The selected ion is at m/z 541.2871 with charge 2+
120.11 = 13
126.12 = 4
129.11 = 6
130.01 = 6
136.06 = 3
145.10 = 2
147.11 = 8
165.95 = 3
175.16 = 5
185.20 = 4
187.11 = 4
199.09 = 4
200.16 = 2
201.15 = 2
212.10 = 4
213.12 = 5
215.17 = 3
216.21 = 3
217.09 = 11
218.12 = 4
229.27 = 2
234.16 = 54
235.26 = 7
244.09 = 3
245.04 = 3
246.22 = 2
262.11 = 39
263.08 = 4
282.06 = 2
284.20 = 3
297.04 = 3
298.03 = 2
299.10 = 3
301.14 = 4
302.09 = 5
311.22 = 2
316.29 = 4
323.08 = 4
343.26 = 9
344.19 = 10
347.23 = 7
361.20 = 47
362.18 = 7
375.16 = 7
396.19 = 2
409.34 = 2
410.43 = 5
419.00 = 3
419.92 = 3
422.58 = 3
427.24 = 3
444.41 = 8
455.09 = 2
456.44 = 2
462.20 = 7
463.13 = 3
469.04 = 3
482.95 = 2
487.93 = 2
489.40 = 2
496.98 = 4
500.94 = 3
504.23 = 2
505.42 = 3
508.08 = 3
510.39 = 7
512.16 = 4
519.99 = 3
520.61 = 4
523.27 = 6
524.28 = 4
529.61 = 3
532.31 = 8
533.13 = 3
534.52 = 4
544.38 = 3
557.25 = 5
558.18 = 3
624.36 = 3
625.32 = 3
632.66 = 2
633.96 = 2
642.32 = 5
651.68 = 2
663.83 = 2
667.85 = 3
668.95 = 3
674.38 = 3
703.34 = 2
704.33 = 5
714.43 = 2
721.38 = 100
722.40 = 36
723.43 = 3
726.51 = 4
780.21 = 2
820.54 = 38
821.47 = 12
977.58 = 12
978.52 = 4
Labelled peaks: 147.11 (y1 +K), 347.23 (y3 +SI), 510.39 (y4 +Y), 624.36 (y5 +N), 721.38 (y6 +P), 820.54 (y7 +V), 262.11 (b2 +NF), 361.20 (b3 +V), 129.11 (y1-H2O), 703.34 (y6-H2O), 704.33 (y6-NH3), 244.09 (b2-H2O), 343.26 (b3-H2O), 344.19 (b3-NH3), 234.16 (a2), 120.11 (imm F), 136.06 (imm Y), 362.18 (b3 M+1), 722.40 (y6 M+1), 821.47 (y7 M+1)
Sequence: NFVPNYSIK, fair; NFVPNYISK, speculative
Measured neutral mass: 1080.560 Da

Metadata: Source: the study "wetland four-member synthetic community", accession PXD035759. A four-species synthetic wetland community (cellulolytic fermenter, sulfate reducer, hydrogenotrophic and acetoclastic methanogens) was grown on cellulose for 7 days, with or without daily sulfate addition, to study cross-feeding and the response to sulfate intrusion. Sample conditions: organism: Ruminiclostridium cellulolyticum + Desulfovibrio vulgaris + Methanospirillum hungatei + Methanosaeta concilii; strain: H10 + Hildenborough + JF-1 + GP6; material: cells (quad-culture cell pellet); medium: modified VM medium with 10 g/L cellulose. Peptides were produced with trypsin as the protease. Instrument: LTQ Orbitrap Elite (fragmentation by HCD). Fragment masses are of low resolution, good to about 0.5 m/z.